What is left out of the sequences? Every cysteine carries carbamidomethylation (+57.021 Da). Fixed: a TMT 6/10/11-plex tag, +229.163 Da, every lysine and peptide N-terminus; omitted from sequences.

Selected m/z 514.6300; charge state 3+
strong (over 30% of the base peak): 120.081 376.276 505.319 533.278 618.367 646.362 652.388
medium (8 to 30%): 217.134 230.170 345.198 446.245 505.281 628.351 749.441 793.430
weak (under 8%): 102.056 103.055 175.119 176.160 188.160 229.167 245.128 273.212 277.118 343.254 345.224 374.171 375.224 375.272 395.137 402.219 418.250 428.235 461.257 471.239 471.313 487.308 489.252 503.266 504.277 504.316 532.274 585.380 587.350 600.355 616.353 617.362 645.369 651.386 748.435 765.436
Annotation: 120.081 (immonium F) | 533.278 (b3) | 646.362 (b4) | 505.319 (y2) | 652.388 (y3) | 618.367 (a4) | 376.276 (y1) | 217.134 (FP-CO internal) | 230.170 (tag ion) | 749.441 (y4) | 505.281 (a3) | 446.245 (b2) | 345.198 (b1) | 628.351 (b4-H2O) | 793.430 (b5) | 765.436 (a5) | 245.128 (FP internal) | 487.308 (y2-H2O) | 418.250 (a2) | 375.224 (y4++) | 102.056 (immonium E) | 374.171 (PFE internal) | 428.235 (b2-H2O) | 277.118 (FE internal)
First choice: DTSLFPFEK (90%)
Modified residues: only the fixed ones; Molecular formula: C67[13C]8H114N12[15N]2O20; Mass error: +9.0 ppm; Share of listed intensity explained: 89%; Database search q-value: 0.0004; Protein: Large ribosomal subunit protein mL40 (Mrpl40, Q9Z2Q5); Residues: 165-173; Order not fixed by the main ion series: none

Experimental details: The biological material was derived from Mus musculus. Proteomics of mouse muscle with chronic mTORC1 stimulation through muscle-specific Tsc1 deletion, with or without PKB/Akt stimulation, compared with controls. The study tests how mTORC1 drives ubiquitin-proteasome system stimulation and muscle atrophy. Experimental condition: material: skeletal muscle. The protein sample was treated with trypsin for digestion. Instrument for these spectra: Q Exactive HF.